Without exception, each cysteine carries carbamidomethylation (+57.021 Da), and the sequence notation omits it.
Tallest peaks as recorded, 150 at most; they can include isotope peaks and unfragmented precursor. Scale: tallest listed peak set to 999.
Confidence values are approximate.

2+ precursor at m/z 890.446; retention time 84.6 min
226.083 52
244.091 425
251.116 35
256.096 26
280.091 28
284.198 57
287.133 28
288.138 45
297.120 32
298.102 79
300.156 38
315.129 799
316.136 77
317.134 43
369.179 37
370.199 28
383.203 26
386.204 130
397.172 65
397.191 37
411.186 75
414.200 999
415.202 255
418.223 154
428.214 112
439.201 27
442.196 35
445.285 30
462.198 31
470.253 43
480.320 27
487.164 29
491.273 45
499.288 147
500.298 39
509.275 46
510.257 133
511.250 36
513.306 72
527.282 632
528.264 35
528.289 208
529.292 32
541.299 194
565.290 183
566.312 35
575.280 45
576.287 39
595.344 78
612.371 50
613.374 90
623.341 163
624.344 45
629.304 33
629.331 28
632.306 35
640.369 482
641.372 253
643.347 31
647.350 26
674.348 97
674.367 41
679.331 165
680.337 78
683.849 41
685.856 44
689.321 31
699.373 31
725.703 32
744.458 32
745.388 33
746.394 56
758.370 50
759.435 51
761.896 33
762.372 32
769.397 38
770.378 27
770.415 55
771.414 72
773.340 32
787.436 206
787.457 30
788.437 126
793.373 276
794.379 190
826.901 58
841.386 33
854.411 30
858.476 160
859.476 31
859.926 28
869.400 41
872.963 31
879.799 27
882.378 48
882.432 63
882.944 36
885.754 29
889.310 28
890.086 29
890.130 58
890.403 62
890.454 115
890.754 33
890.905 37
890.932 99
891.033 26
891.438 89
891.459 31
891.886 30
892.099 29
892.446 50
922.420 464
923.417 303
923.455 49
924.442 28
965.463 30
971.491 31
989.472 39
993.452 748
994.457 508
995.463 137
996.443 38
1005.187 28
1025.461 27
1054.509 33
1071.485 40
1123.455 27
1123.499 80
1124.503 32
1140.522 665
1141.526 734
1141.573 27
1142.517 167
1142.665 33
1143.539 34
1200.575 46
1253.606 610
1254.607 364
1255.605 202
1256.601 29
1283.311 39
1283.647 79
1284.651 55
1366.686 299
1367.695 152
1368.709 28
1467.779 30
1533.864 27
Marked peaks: -
Assignment: no peptide assigned
Neutral mass: 1778.877 Da

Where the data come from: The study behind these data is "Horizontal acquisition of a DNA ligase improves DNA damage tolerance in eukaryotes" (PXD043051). In terms of species, the sample is from Adineta vaga. Experimental condition: material: whole animal soluble protein extract. Proteins were cut into peptides with trypsin. Instrument used: timsTOF Pro.